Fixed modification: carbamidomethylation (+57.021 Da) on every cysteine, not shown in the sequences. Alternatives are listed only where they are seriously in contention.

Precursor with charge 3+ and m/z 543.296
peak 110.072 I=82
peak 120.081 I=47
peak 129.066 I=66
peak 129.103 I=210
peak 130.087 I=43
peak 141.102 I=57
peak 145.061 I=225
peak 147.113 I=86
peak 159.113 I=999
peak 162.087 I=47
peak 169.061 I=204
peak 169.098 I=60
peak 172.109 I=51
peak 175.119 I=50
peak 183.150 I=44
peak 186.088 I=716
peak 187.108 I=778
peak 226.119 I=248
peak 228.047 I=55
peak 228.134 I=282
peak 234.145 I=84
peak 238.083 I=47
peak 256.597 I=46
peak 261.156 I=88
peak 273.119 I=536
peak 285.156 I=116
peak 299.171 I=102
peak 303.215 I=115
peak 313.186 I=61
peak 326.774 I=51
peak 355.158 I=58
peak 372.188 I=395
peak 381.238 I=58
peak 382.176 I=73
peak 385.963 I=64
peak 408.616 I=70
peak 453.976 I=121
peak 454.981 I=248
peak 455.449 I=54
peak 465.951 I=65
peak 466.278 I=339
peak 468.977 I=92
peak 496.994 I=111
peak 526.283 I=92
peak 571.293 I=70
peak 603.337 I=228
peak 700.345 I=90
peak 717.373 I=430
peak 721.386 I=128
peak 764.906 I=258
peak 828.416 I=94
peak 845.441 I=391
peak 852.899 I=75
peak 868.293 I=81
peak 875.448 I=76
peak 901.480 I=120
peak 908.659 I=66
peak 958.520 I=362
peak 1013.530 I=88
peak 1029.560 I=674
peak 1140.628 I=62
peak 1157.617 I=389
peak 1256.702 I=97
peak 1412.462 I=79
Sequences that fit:
- VSGQVQALQNHYRK (confidence 99%)
Mods: none
Theoretical neutral mass: 1626.8590 Da
From protein: DNA-directed RNA polymerase, mitochondrial (POLRMT, O00411)
Protein positions: 519-532
Taxon: Homo sapiens
Precursor neutral mass: 1626.866 Da
Order not fixed by the main ion series: G3-Q4
Peak assignments: [(159.113, "a2+"), (187.108, "b2+"), (186.088, "internal GQ"), (1029.560, "y8+"), (273.119, "internal SGQ"), (717.373, "y5+"), (372.188, "b4+"), (845.441, "y6+"), (1157.617, "y9+"), (958.520, "y7+"), (466.278, "y3+"), (228.134, "internal QV"), (764.906, "y13++"), (226.119, "b3-H2O+"), (603.337, "y4+"), (145.061, "internal SG"), (129.103, "y1-H2O+"), (721.386, "y12++"), (285.156, "internal GQV"), (303.215, "y2+"), (299.171, "internal VQA"), (828.416, "y6-NH3+"), (147.113, "y1+"), (110.072, "immonium H"), (313.186, "internal QAL"), (169.098, "b2-H2O+"), (355.158, "b4-NH3+"), (130.087, "y1-NH3+")]

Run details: The specimen is from Homo sapiens. Conditions of this sample: strain: HEK293T; material: cells; method: Q Exactive, data-dependent MS/MS. For digestion, trypsin was used. How were the ions fragmented? By HCD.